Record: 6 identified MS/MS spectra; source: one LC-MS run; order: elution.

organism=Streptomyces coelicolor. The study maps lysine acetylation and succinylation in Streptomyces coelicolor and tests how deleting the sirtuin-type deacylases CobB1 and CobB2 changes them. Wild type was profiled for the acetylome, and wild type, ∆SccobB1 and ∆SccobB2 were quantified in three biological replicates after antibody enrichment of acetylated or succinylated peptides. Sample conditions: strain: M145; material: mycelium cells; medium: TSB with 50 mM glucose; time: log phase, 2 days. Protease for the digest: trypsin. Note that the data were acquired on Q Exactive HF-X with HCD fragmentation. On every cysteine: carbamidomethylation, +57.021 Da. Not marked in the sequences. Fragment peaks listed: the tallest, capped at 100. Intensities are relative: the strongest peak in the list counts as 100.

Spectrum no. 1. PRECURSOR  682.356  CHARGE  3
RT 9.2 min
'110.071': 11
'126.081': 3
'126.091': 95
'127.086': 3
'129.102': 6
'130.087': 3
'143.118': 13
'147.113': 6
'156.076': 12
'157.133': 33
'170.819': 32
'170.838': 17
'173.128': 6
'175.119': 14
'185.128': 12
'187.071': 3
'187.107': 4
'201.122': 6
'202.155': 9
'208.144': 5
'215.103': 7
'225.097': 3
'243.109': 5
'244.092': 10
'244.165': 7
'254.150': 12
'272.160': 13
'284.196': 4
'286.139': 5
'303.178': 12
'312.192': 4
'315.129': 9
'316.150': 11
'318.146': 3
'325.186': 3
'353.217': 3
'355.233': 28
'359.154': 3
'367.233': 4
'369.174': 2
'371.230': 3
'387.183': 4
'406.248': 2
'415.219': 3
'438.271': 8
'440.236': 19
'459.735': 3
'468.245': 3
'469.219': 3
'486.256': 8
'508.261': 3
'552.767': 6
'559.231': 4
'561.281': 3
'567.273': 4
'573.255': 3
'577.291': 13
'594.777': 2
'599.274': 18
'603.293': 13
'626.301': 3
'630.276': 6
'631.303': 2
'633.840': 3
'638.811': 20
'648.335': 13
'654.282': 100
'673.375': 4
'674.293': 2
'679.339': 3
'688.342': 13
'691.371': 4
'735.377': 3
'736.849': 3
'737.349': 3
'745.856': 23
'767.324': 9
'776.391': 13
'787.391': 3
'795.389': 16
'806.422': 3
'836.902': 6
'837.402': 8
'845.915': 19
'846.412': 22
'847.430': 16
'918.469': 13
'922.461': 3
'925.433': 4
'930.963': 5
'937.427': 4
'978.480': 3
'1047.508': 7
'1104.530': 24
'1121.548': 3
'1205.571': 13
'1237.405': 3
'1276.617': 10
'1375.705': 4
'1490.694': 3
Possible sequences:
- ALK[Acetyl]TVDVATGEAAQAHHQR (0.99)
Calculated monoisotopic mass: 2044.0450 Da
Intensity explained: 65%
Bond coverage: 17 of 18
Matched peaks:
- 110.071: imm. H
- 126.091: imm. K(ac)-NH3
- 143.118: imm. K(ac)
- 157.133: a2
- 173.128: TV-CO internal
- 175.119: y1
- 185.128: b2
- 187.071: GE internal
- 187.107: VD-CO internal
- 201.122: TV internal
- 215.103: VD internal
- 244.165: K[Acetyl]T-CO internal
- 254.150: K[Acetyl]T-H2O internal
- 272.160: K[Acetyl]T internal
- 284.196: LK[Acetyl] internal
- 286.139: DVA internal
- 303.178: y2
- 316.150: TVD internal
- 353.217: K[Acetyl]TV-H2O internal
- 355.233: b3
- 359.154: ATGE internal
- 371.230: K[Acetyl]TV internal
- 415.219: TVDV internal
- 438.271: b4-H2O
- 440.236: y3
- 459.735: y8(2+)
- 486.256: K[Acetyl]TVD internal
- 552.767: y10(2+)
- 577.291: y4
- 594.777: y11-NH3(2+)
- 603.293: y11(2+)
- 631.303: y5-NH3
- 638.811: y12(2+)
- 648.335: y5
- 679.339: y13-H2O(2+)
- 688.342: y13(2+)
- 736.849: y14-H2O(2+)
- 737.349: y14-NH3(2+)
- 745.856: y14(2+)
- 776.391: y6
- 795.389: y15(2+)
- 836.902: y16-H2O(2+)
- 837.402: y16-NH3(2+)
- 845.915: y16(2+)
- 846.412: y16(2+)+i
- 847.430: y7
- 918.469: y8
- 922.461: y17-NH3(2+)
- 930.963: y17(2+)
- 1047.508: y9
- 1104.530: y10
- 1205.571: y11
- 1276.617: y12
- 1490.694: y14

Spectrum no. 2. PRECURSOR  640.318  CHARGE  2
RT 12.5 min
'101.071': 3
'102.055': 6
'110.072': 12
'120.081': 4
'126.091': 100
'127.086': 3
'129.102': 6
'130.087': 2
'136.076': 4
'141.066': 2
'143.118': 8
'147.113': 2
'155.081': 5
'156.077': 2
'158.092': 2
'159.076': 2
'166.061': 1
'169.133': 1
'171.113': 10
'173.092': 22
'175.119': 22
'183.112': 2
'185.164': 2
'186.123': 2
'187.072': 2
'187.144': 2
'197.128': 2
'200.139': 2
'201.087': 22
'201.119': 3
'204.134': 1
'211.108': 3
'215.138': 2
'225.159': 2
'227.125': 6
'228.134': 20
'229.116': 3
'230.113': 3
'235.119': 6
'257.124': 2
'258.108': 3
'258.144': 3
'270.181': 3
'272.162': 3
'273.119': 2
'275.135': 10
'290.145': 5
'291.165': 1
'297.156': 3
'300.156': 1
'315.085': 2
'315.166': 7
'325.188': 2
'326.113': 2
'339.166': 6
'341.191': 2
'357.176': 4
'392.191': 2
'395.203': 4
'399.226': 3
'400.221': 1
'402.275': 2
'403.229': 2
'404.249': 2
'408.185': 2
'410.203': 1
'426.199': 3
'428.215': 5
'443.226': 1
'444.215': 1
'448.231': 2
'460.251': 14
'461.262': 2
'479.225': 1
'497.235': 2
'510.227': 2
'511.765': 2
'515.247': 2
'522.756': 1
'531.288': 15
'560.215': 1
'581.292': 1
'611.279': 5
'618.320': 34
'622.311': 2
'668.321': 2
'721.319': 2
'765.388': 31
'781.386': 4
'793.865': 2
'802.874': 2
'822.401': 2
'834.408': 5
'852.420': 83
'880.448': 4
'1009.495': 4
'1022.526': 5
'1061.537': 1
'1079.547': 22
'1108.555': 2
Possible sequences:
- AEGK[Acetyl]SFSAGLDR (0.99)
Calculated monoisotopic mass: 1278.6204 Da
Intensity explained: 76%
Bond coverage: 10 of 11
Matched peaks:
- 102.055: imm. E
- 120.081: imm. F
- 126.091: imm. K(ac)-NH3
- 141.066: SA-H2O internal
- 143.118: imm. K(ac)
- 158.092: y1-NH3
- 159.076: SA internal
- 171.113: GL internal
- 173.092: a2
- 175.119: y1
- 187.072: EG internal
- 200.139: GK[Acetyl]-CO internal
- 201.087: b2
- 228.134: GK[Acetyl] internal
- 229.116: LD internal
- 230.113: a3
- 258.108: b3
- 258.144: K[Acetyl]S internal
- 273.119: y2-NH3
- 290.145: y2
- 297.156: GK[Acetyl]S-H2O internal
- 315.166: GK[Acetyl]S internal
- 339.166: EGK[Acetyl]-H2O internal
- 357.176: EGK[Acetyl] internal
- 400.221: a4
- 403.229: y3
- 410.203: b4-H2O
- 428.215: b4
- 443.226: y4-NH3
- 460.251: y4
- 497.235: b5-H2O
- 511.765: y9(2+)
- 515.247: b5
- 531.288: y5
- 618.320: y6
- 765.388: y7
- 834.408: y8-H2O
- 852.420: y8
- 1022.526: y9
- 1061.537: y10-H2O
- 1079.547: y10

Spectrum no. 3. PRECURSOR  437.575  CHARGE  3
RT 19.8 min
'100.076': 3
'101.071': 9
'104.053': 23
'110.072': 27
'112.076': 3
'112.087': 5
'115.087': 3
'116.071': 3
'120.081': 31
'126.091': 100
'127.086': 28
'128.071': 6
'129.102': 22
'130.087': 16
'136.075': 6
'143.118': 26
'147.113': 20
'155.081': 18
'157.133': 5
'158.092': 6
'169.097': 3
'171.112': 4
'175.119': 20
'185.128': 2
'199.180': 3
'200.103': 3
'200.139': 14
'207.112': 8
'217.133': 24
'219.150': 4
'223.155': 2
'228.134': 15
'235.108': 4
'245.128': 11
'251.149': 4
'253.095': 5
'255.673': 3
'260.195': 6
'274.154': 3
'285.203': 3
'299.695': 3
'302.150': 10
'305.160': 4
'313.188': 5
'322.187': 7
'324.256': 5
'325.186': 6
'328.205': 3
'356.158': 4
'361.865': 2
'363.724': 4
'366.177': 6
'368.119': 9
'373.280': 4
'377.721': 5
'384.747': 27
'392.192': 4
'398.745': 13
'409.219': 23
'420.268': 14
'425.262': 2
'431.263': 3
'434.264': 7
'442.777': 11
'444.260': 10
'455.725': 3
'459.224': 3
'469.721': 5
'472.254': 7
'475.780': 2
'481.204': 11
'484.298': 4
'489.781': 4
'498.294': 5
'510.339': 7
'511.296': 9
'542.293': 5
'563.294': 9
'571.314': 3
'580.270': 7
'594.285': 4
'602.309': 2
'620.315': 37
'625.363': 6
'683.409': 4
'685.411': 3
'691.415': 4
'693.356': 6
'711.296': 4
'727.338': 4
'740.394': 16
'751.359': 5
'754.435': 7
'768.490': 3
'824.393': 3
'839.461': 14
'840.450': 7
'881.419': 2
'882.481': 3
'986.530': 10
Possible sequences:
- K[Acetyl]GPFVDDHLIK (0.99)
Calculated monoisotopic mass: 1309.7030 Da
Intensity explained: 45%
Bond coverage: 9 of 10
Matched peaks:
- 110.072: imm. H
- 120.081: imm. F
- 126.091: imm. K(ac)-NH3
- 129.102: y1-H2O
- 130.087: y1-NH3
- 143.118: a1
- 147.113: y1
- 200.139: a2
- 228.134: b2
- 255.673: y4(2+)
- 260.195: y2
- 302.150: GPF internal
- 313.188: y5(2+)
- 325.186: b3
- 361.865: y9(3+)
- 366.177: DHL internal
- 368.119: DDH internal
- 373.280: y3
- 444.260: a4
- 459.224: PFVD internal
- 469.721: b8(2+)
- 472.254: b4
- 481.204: DDHL internal
- 510.339: y4
- 542.293: y9(2+)
- 625.363: y5
- 740.394: y6
- 839.461: y7
- 986.530: y8

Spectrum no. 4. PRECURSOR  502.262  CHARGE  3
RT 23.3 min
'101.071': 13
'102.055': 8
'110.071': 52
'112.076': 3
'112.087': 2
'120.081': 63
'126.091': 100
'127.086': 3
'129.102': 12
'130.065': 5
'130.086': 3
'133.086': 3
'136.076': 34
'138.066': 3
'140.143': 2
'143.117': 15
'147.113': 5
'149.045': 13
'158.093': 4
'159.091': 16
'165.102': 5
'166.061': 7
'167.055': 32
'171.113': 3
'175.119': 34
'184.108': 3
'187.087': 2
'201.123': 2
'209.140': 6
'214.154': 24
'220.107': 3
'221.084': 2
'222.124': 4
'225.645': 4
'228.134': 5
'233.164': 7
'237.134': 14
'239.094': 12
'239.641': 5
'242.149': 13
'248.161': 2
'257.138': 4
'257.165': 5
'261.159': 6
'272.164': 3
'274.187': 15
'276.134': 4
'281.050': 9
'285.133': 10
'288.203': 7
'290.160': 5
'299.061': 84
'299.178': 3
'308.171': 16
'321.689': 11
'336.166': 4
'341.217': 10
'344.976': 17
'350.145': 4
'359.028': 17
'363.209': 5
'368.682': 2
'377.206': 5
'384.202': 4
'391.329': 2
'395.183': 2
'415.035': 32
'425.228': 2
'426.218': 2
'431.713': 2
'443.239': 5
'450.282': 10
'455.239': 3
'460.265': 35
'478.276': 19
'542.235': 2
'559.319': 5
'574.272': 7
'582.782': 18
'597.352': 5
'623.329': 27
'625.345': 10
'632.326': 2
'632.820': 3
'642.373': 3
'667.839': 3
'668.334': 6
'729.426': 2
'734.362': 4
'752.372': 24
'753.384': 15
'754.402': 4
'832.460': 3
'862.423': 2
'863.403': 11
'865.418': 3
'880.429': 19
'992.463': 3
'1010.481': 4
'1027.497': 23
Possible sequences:
- K[Acetyl]AVHFQEYWVR (0.99)
Calculated monoisotopic mass: 1503.7623 Da
Intensity explained: 64%
Bond coverage: 10 of 10
Matched peaks:
- 101.071: imm. Q
- 102.055: imm. E
- 110.071: imm. H
- 112.087: imm. R-NH3
- 120.081: imm. F
- 126.091: imm. K(ac)-NH3
- 136.076: imm. Y
- 143.117: a1
- 158.093: y1-NH3
- 159.091: imm. W
- 171.113: b3(2+)
- 175.119: y1
- 209.140: VH-CO internal
- 214.154: a2
- 222.124: y3-NH3(2+)
- 237.134: VH internal
- 239.641: b4(2+)
- 242.149: b2
- 257.138: HF-CO internal
- 274.187: y2
- 276.134: FQ internal
- 285.133: HF internal
- 308.171: AVH internal
- 341.217: b3
- 377.206: b6(2+)
- 384.202: VHF internal
- 431.713: y6-H2O(2+)
- 443.239: y3-NH3
- 450.282: a4
- 455.239: AVHF internal
- 460.265: y3
- 478.276: b4
- 542.235: HFQE internal
- 574.272: y8-NH3(2+)
- 582.782: y8(2+)
- 597.352: a5
- 623.329: y4
- 625.345: b5
- 667.839: y10(2+)
- 734.362: y5-H2O
- 752.372: y5
- 862.423: y6-H2O
- 863.403: y6-NH3
- 865.418: b7-NH3
- 880.429: y6
- 1010.481: y7-NH3
- 1027.497: y7

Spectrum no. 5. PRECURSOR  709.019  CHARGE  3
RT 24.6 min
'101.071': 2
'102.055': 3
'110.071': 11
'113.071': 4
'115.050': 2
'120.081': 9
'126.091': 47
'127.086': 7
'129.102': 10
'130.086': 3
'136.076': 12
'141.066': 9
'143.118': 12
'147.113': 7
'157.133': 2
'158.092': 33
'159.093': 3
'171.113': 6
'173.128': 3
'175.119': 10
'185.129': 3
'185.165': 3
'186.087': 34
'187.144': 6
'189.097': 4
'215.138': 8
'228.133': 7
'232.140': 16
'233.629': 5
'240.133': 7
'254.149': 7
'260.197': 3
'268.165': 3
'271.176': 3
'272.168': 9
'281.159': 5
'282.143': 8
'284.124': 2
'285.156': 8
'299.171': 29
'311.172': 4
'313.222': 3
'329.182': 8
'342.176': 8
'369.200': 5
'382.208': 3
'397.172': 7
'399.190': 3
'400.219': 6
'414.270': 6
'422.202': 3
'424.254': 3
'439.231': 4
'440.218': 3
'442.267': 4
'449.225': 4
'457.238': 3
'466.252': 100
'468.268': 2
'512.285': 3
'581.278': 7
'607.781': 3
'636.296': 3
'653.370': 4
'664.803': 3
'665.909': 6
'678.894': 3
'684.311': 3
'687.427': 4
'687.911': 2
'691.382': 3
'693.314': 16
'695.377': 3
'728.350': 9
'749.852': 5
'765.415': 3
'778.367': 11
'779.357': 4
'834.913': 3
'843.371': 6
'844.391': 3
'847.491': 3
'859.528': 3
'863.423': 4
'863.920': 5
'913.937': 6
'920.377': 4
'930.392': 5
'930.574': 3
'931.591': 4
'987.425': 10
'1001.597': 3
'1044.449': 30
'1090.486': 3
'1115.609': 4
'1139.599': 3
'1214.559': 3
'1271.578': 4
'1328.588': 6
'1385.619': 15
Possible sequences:
- NALTGLGIGGGK[Acetyl]GGSDFDPHGR (0.99)
Calculated monoisotopic mass: 2124.0348 Da
Intensity explained: 74%
Bond coverage: 20 of 21
Matched peaks:
- 110.071: imm. H
- 115.050: GG internal
- 120.081: imm. F
- 126.091: imm. K(ac)-NH3
- 143.118: imm. K(ac)
- 157.133: AL-CO internal
- 158.092: a2
- 159.093: a2+i
- 171.113: GL internal
- 175.119: y1
- 185.129: AL internal
- 186.087: b2
- 187.144: LT-CO internal
- 215.138: LT internal
- 228.133: GK[Acetyl] internal
- 232.140: y2
- 233.629: y4(2+)
- 271.176: a3
- 281.159: b3-H2O
- 282.143: b3-NH3
- 285.156: GGK[Acetyl] internal
- 299.171: b3
- 329.182: TGLG internal
- 342.176: GGGK[Acetyl] internal
- 369.200: y3
- 382.208: b4-H2O
- 400.219: b4
- 439.231: b5-H2O
- 440.218: b5-NH3
- 449.225: y4-NH3
- 457.238: b5
- 466.252: y4
- 581.278: y5
- 607.781: y11(2+)
- 636.296: y12(2+)
- 664.803: y13(2+)
- 684.311: y14-H2O(2+)
- 693.314: y14(2+)
- 728.350: y6
- 749.852: y15(2+)
- 778.367: y16(2+)
- 834.913: y17(2+)
- 843.371: y7
- 863.423: y18(2+)
- 863.920: y18(2+)+i
- 913.937: y19(2+)
- 930.392: y8
- 987.425: y9
- 1044.449: y10
- 1214.559: y11
- 1271.578: y12
- 1328.588: y13
- 1385.619: y14

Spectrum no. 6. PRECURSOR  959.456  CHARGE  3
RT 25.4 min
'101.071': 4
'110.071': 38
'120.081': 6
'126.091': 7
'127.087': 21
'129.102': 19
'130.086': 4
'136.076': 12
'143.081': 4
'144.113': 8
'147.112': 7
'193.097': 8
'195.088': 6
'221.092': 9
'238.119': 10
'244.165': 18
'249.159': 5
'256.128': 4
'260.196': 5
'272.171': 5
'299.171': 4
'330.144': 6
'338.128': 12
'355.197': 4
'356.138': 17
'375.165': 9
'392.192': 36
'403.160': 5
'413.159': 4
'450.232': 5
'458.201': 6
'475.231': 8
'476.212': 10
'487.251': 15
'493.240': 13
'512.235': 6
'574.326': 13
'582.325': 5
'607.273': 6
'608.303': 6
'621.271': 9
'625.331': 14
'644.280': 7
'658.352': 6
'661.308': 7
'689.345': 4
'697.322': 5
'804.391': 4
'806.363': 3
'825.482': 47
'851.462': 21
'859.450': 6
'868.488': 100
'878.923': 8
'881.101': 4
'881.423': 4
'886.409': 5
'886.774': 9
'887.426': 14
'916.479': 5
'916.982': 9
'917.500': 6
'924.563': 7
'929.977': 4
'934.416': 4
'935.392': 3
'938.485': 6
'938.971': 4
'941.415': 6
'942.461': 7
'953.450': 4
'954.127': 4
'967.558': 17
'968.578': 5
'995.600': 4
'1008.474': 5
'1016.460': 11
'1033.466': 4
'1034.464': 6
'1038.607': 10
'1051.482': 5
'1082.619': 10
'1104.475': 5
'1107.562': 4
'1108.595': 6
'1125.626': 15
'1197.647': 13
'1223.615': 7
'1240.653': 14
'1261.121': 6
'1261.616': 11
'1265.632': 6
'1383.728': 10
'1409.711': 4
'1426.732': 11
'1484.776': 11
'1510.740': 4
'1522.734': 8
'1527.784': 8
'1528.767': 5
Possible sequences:
- SMHGSGDVK[Acetyl]YHLGAEGTFTGLDGEQIK (0.99)
Calculated monoisotopic mass: 2875.3447 Da
Intensity explained: 22%
Bond coverage: 12 of 26
Matched peaks:
- 101.071: imm. Q
- 110.071: imm. H
- 120.081: imm. F
- 126.091: imm. K(ac)-NH3
- 129.102: y1-H2O
- 130.086: y1-NH3
- 136.076: imm. Y
- 147.112: y1
- 260.196: y2
- 338.128: b3-H2O
- 356.138: b3
- 413.159: b4
- 621.271: b11(2+)
- 689.345: y6
- 697.322: b13-H2O(2+)
- 806.363: b15(2+)
- 859.450: y8
- 941.415: b9
- 953.450: precursor-H2O(3+)
- 1104.475: b10
- 1107.562: y10
- 1261.121: y24(2+)
- 1261.616: y24(2+)+i
- 1265.632: y12
- 1522.734: y15